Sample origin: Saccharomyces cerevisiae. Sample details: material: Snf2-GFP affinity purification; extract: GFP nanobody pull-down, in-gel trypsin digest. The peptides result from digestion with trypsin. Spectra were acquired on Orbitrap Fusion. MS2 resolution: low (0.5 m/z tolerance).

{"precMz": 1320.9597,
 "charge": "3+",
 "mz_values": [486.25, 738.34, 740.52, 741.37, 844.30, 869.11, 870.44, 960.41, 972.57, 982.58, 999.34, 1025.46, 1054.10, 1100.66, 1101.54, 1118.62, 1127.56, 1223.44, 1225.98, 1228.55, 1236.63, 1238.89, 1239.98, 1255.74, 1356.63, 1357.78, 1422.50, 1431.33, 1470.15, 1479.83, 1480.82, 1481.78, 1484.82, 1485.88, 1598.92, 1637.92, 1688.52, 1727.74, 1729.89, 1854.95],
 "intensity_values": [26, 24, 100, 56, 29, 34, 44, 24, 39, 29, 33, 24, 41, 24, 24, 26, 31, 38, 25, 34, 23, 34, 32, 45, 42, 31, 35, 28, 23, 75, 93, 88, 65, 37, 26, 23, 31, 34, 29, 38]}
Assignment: FQALQQQQQQQQNQQQQNQQPQQQQ[Deamidated]QQQQNPK - more likely than not, 65%; or FQALQQQQQQQQNQQQQNQQPQQQQQ[Deamidated]QQQNPK - less likely, 5%; or FQALQQQQQQQQNQQQQNQQPQQQQQQ[Deamidated]QQNPK - less likely, 5%; or FQALQQQQQQQQNQQQQNQQPQQQQQQQ[Deamidated]QNPK - less likely, 5%
Too few site-determining ions to place the modification firmly.
Taxon: Saccharomyces cerevisiae
Precursor neutral mass: 3959.857 Da
Fragment matches (top candidate): 486.25 y4; 844.30 b7; 869.11 y14^2; 870.44 y7; 972.57 b8; 982.58 y8-NH3; 999.34 y8; 1054.10 y17^2; 1100.66 b9; 1127.56 y9; 1228.55 b10; 1238.89 y20^2; 1255.74 y10; 1356.63 b11; 1357.78 b11 13C; 1431.33 y23^2; 1480.82 y12; 1484.82 b12; 1485.88 b12 13C; 1598.92 b13; 1854.95 b15